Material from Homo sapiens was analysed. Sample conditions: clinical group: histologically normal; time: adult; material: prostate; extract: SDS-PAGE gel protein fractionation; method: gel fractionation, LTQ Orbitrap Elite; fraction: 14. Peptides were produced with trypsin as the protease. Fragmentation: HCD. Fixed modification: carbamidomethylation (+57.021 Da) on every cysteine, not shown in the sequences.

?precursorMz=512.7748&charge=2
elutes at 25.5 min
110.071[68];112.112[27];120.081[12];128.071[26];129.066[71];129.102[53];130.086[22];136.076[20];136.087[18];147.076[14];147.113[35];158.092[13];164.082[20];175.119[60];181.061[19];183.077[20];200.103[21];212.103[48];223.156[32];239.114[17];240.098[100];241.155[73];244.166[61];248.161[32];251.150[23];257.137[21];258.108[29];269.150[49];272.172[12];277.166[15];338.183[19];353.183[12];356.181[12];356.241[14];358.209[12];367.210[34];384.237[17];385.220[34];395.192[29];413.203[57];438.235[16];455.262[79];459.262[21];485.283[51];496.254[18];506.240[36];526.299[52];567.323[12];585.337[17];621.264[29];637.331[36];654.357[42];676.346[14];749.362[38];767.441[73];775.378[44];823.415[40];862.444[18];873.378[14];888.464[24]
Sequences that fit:
1) (ac)-SQIQAPNPK, 99%
Mods: acetylation on the N-terminus | Elemental formula: C44H73N13O15 | Explained intensity: 32% | Source protein: Semenogelin-1 (SEMG1, P04279) | Residues: 386-394 | Taxon: Homo sapiens | Measured neutral mass: 1023.535 Da
Explained peaks: 147.113: y1; 244.166: y2; 358.209: y3; 455.262: y4; 526.299: y5; 654.357: y6; 767.441: y7; 258.108: b2; 129.102: y1-H2O; 130.086: y1-NH3; 438.235: y4-NH3; 637.331: y6-NH3; 240.098: b2-H2O; 353.183: b3-H2O